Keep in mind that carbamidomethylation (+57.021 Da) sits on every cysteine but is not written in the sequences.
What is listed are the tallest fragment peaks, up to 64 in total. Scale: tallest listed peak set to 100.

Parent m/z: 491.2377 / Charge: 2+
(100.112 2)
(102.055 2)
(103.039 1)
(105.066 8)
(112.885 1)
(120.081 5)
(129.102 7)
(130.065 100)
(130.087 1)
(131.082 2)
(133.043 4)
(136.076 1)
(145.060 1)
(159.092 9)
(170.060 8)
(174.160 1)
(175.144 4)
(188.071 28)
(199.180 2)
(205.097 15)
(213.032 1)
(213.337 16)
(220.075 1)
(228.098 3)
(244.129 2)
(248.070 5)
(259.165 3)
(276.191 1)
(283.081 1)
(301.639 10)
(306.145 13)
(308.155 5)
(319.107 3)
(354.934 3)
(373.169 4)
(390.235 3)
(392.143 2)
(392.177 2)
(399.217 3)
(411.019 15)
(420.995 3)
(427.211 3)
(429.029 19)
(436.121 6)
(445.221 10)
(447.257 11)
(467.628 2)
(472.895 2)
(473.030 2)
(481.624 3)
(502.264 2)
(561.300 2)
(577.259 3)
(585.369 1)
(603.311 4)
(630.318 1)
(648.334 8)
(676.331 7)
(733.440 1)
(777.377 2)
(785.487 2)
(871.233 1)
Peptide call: KDEFGVTW
Confidence in the match: 70%
Ion assignments:
(100.112 2) [?]
(102.055 2) [Imm-E]
(103.039 1) [?]
(105.066 8) [?]
(112.885 1) [?]
(120.081 5) [Imm-F]
(129.102 7) [?]
(130.065 100) [?]
(130.087 1) [?]
(131.082 2) [?]
(133.043 4) [?]
(136.076 1) [?]
(145.060 1) [?]
(159.092 9) [Imm-W]
(170.060 8) [?]
(174.160 1) [?]
(175.144 4) [?]
(188.071 28) [?]
(199.180 2) [?]
(205.097 15) [y1+]
(213.032 1) [?]
(213.337 16) [?]
(220.075 1) [?]
(228.098 3) [?]
(244.129 2) [b2+]
(248.070 5) [?]
(259.165 3) [?]
(276.191 1) [?]
(283.081 1) [?]
(301.639 10) [?]
(306.145 13) [y2+]
(308.155 5) [?]
(319.107 3) [?]
(354.934 3) [?]
(373.169 4) [b3+]
(390.235 3) [?]
(392.143 2) [?]
(392.177 2) [?]
(399.217 3) [?]
(411.019 15) [?]
(420.995 3) [?]
(427.211 3) [?]
(429.029 19) [?]
(436.121 6) [?]
(445.221 10) [?]
(447.257 11) [?]
(467.628 2) [?]
(472.895 2) [?]
(473.030 2) [?]
(481.624 3) [?]
(502.264 2) [?]
(561.300 2) [?]
(577.259 3) [b5+]
(585.369 1) [?]
(603.311 4) [?]
(630.318 1) [?]
(648.334 8) [a6+]
(676.331 7) [b6+]
(733.440 1) [?]
(777.377 2) [b7+]
(785.487 2) [?]
(871.233 1) [?]

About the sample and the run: The enzyme used for digestion was trypsin. Source instrument: Q Exactive HF-X. These are deconvoluted peaks, so an ion of higher charge, the precursor included, can appear at its 1+ m/z.